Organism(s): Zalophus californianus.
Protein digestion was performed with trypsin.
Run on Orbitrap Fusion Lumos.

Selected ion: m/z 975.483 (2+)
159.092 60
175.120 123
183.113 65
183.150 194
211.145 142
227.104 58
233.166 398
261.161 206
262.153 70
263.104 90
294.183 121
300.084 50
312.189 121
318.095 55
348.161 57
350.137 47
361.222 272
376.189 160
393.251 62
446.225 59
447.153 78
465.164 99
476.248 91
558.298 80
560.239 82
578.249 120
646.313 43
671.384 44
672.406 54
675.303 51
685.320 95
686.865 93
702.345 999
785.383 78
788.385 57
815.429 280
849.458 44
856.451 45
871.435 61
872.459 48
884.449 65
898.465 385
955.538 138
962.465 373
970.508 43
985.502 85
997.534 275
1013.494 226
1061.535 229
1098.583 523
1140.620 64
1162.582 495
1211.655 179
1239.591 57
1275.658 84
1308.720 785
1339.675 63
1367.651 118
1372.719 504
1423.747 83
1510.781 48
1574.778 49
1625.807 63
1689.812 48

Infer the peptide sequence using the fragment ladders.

Given a precursor m/z of 975.483 and a charge of 2+, the neutral mass equals 1948.951 Da.

For the y series, read from the C-terminus and start from water plus a proton (19.018):
y1 175.120: +156.102 = R
y2 262.153: +87.033 = S
y3 361.222: +99.069 = V
y4 476.248: +115.026 = D
y6 702.345: +226.097 = possibly E + P (order not shown)
y7 815.429: +113.084 = L/I
y8 962.465: +147.036 = M(+15.99)
y9 1061.535: +99.070 = V
y10 1162.582: +101.047 = T
y11 1275.658: +113.076 = L/I
y12 1372.719: +97.061 = P
y14 1574.778: +202.059 = possibly A + M, or D + S (order not shown)
y15 1689.812: +115.034 = D
Final y -> MH+: 260.15 = possibly F + L/I (order not shown)

We read the b series from the N-terminus, starting from a proton (1.007):
b2 261.161: +260.154 = possibly F + L/I (order not shown)
b3 376.189: +115.028 = D
b5 578.249: +202.060 = possibly A + M, or D + S (order not shown)
b6 675.303: +97.054 = P
b7 788.385: +113.082 = L/I

Result: <gap 260.154>D<gap 202.060>PLTVM[Oxidation]L<gap 226.097>DVSR, incomplete where a mass is shown. Mass does not tell L from I, so L stands for either.

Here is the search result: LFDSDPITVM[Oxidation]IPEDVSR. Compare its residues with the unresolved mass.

The gap of 260.154 is LF, calculated 260.152.
The gap of 202.060 is SD, calculated 202.059.
The gap of 226.097 is PE, calculated 226.095.
Calculated mass 1948.945 Da; observed 1948.951 Da.

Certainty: 99%
Peaks accounted for:
175.120,y1
183.150,int PI-CO
211.145,int PI
227.104,int PE
233.166,a2
261.161,b2
262.153,y2
263.104,int FD
300.084,int DSD-H2O
318.095,int DSD
348.161,int TVM[Oxidation]
350.137,int FDS
361.222,y3
376.189,b3
465.164,int FDSD
476.248,y4
558.298,int PITVM[Oxidation]
560.239,b5-H2O
578.249,b5
671.384,int PITVM[Oxidation]I
675.303,b6
685.320,y6-NH3
686.865,y12 2+
702.345,y6
788.385,b7
815.429,y7
898.465,y8-CH4SO
962.465,y8
997.534,y9-CH4SO
1061.535,y9
1098.583,y10-CH4SO
1162.582,y10
1275.658,y11
1308.720,y12-CH4SO
1372.719,y12
1423.747,y13-CH4SO
1510.781,y14-CH4SO
1574.778,y14
1625.807,y15-CH4SO
1689.812,y15